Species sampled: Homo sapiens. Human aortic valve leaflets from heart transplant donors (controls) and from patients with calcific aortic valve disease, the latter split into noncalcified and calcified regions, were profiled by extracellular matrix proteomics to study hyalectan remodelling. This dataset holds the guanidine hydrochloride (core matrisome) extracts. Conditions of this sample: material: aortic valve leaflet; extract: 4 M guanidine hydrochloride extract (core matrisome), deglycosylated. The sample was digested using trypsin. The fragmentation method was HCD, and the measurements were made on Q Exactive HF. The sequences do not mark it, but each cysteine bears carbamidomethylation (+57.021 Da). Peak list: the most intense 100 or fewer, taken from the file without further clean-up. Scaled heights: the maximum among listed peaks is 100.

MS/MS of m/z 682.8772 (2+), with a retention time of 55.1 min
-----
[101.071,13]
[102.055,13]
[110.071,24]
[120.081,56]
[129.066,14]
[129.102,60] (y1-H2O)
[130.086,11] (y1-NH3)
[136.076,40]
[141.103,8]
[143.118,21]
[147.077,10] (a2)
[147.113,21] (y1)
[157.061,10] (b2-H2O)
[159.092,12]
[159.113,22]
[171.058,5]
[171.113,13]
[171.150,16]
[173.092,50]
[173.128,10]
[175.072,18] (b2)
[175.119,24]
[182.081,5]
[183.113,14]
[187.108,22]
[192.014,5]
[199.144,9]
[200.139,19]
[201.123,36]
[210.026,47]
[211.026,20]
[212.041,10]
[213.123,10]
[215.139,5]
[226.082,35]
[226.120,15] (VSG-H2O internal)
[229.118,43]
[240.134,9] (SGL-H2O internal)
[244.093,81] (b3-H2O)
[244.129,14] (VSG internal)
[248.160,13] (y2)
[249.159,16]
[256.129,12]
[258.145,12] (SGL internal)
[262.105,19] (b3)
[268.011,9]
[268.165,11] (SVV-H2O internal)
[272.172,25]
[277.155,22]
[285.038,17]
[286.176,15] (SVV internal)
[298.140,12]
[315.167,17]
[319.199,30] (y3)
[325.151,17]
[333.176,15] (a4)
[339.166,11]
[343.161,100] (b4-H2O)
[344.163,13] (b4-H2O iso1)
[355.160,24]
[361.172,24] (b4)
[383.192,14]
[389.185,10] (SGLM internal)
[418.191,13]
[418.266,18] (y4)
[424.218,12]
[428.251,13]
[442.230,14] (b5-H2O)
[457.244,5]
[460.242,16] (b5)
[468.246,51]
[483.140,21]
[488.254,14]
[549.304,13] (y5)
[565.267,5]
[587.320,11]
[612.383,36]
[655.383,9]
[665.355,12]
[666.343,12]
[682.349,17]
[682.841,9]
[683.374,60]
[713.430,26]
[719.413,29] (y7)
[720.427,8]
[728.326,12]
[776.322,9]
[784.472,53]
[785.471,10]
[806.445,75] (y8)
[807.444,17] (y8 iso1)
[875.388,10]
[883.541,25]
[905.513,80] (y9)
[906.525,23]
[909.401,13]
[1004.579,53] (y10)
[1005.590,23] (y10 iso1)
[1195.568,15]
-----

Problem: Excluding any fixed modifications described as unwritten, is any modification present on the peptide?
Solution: Nope.

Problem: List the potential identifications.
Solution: SSSVVVSGLMVATK
Estimated confidence: 99%
Could also be: none found

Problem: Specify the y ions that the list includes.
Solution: y1, y2, y3, y4, y5, y7, y8, y9 and y10.

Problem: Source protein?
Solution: Fibronectin (FN1, P02751), residues 1865 to 1878.

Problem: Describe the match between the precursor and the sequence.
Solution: Computed m/z 682.8763, giving +1.3 ppm error.

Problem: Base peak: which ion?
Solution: Identity of m/z 343.161: b4-H2O - the first 4 residues (SSSV), charge 1+ after loss of water.